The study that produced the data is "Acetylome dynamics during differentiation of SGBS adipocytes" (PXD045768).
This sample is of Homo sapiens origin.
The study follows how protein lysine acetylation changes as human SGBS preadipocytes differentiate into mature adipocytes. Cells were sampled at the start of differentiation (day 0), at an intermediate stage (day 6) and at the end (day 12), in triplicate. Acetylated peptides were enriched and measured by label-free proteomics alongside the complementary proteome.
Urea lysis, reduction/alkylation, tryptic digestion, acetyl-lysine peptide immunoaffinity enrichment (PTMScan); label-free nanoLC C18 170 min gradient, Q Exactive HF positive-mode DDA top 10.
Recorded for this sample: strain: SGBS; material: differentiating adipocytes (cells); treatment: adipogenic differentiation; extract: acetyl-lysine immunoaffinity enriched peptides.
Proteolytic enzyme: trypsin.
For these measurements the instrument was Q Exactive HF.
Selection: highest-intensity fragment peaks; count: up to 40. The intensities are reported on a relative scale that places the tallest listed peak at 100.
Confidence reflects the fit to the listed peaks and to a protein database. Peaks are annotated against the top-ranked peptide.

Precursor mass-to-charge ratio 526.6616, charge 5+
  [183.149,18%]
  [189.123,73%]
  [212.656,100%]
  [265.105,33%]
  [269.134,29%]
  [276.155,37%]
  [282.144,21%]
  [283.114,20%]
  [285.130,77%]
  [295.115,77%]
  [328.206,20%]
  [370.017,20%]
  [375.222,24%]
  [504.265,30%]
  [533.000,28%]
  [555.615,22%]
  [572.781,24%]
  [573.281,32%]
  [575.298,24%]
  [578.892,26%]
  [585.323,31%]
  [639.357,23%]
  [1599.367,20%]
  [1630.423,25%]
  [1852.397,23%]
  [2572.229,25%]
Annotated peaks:
y2 +EK 276.16
y3 +V 375.22
y4 +E 504.27
y5 +A 575.30
b9(2+) 572.78
b9(2+) isotope 573.28
Candidates, best first:
  LKEC[+57.0215]C[+57.0215]DKPLLEK[+42.0106]SHC[+57.0215]IAEVEK with an M+1 precursor (55%)
  LK[+42.0106]EC[+57.0215]C[+57.0215]DKPLLEKSHC[+57.0215]IAEVEK with an M+1 precursor (20%)
  LKEC[+57.0215]C[+57.0215]DK[+42.0106]PLLEKSHC[+57.0215]IAEVEK with an M+1 precursor (10%)
These differ only in where the modification sits.
Taxon: Bos taurus
Neutral mass: 2628.272 Da (M+1 peak)